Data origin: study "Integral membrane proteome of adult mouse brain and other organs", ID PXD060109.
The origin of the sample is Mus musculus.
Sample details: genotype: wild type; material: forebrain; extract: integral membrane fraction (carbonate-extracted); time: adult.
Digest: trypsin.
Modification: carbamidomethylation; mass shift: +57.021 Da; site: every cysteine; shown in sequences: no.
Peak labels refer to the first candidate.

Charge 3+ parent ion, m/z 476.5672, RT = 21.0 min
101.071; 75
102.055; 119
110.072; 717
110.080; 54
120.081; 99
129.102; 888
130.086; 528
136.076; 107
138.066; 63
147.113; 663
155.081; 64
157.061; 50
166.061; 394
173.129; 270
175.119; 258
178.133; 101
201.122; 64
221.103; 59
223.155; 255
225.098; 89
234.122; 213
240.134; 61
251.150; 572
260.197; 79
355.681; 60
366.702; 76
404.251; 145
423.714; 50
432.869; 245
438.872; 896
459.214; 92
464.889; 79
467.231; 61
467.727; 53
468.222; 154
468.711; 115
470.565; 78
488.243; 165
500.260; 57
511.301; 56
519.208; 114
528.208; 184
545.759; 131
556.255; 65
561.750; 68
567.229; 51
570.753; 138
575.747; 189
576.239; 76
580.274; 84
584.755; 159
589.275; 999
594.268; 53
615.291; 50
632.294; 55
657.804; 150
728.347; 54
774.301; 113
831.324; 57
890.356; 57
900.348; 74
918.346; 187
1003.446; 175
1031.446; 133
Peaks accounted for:
147.113 y1
260.197 y2
404.251 y4
366.702 y7 2+
488.243 y9 2+
545.759 y10 2+
589.275 y11 2+
657.804 y12 2+
438.872 y12 3+
251.150 b2
584.755 b11 2+
129.102 y1-H2O
130.086 y1-NH3
580.274 y11-H2O 2+
575.747 b11-H2O 2+
576.239 b11-NH3 2+
632.294 b12-H2O 2+
223.155 a2
470.565 precursor-H2O 3+
173.129 internal-SL-CO
201.122 internal-SL
225.098 internal-HS
101.071 imm Q
110.072 imm H
Best match: LHSDQDRGDGSLK - 99%
PTMs: none; Elemental formula: C57H94N20O23; Calculated mass: 1426.6801 Da; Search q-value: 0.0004; Species: Mus musculus; Neutral mass: 1426.680 Da; Residues the ladder does not order: Q5-D6, R7-D9, G10-S11